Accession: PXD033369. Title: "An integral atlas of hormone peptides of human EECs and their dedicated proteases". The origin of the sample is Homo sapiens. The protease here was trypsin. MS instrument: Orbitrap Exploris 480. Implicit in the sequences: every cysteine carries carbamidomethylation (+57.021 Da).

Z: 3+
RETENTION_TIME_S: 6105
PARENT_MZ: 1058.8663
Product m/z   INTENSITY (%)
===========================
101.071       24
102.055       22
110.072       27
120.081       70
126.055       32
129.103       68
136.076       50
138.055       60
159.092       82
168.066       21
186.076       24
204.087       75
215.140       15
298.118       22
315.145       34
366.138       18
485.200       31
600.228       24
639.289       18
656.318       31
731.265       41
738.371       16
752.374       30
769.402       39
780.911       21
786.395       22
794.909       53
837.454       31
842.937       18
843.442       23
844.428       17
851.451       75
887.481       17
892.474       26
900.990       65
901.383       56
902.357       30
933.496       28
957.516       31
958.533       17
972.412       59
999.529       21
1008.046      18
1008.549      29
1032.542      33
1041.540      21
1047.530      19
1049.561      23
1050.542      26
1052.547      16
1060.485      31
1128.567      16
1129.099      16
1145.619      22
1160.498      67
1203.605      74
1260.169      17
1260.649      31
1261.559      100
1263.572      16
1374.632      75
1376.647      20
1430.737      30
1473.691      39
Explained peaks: 1261.559 y(12) | 159.092 immonium W | 851.451 b(14)^2 | 1374.632 y(13) | 1203.605 y(22)^2 | 120.081 immonium F | 1160.498 y(11) | 900.990 b(15)^2 | 972.412 y(9) | 901.383 y(8) | 794.909 b(13)^2 | 731.265 y(6) | 769.402 b(6) | 1473.691 y(14) | 315.145 b(2) | 485.200 y(4) | 957.516 b(16)^2 | 656.318 b(5) | 752.374 b(6)-NH3 | 1430.737 y(26)^2 | 1008.549 b(17)^2 13C | 110.072 immonium H | 892.474 b(15)-NH3^2 | 600.228 y(5) | 101.071 immonium Q | 843.442 b(14)-NH3^2 13C | 1049.561 b(18)-H2O^2 | 102.055 immonium E | 298.118 b(2)-NH3 | 786.395 b(13)-NH3^2 | 999.529 b(17)-NH3^2 | 639.289 b(5)-NH3 | 842.937 b(14)-NH3^2 | 1008.046 b(17)^2 | 366.138 y(6)^2 | 1129.099 b(20)-NH3^2 | 215.140 int. LT
Shortlist:
* WQNNLLPSRQFGFIVLTTSAGIMDHEEA (confidence 0.90)
Modified residues: none
Theoretical neutral mass: 3173.5604 Da
Error: +5.2 ppm
Explained intensity: 65%
Bonds covered: 13 of 27
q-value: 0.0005
From protein: Small ribosomal subunit protein uS8 (RPS15A, P62244)
Position in protein: 89-116
Species: Homo sapiens
Measured neutral mass: 3173.577 Da
Termini: one end was not made by the enzyme